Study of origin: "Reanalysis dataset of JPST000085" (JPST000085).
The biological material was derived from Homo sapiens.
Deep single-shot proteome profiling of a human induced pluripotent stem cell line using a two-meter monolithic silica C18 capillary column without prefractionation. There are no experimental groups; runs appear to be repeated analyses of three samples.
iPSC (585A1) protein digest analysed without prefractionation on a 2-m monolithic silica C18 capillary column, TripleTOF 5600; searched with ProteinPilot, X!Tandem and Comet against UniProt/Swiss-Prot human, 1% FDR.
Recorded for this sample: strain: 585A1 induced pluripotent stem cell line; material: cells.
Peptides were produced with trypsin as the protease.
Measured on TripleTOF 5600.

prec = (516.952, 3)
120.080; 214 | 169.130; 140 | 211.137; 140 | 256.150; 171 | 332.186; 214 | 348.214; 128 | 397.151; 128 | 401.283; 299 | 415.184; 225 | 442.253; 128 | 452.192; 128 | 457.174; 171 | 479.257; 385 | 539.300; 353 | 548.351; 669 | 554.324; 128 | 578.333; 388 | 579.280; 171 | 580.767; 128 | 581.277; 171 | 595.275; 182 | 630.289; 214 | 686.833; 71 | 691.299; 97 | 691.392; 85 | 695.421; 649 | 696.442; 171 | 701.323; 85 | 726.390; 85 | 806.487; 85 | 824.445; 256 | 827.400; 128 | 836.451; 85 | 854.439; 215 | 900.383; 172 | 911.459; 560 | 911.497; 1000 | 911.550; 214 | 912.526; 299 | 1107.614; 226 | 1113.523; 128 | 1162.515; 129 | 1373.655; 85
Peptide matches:
1) IAAWPVSEFFLIR, 99%
Mods: none; Chemical formula: C77H113N17O17; Calculated mass: 1547.8500 Da; Matched intensity: 41%; Cleavages seen: 6 of 12; Protein: Dolichyldiphosphatase 1 (DOLPP1, Q86YN1); Observed mass: 1547.834 Da; Residues whose order the peaks leave open: I1-W4, S7-E8, L11-R13
Ion assignments:
911.497 → y7
548.351 → y4
695.421 → y5
539.300 → b5
401.283 → y3
1107.614 → y9
854.439 → b8
120.080 → F immonium
348.214 → y5^2+
442.253 → b4
554.324 → y9^2+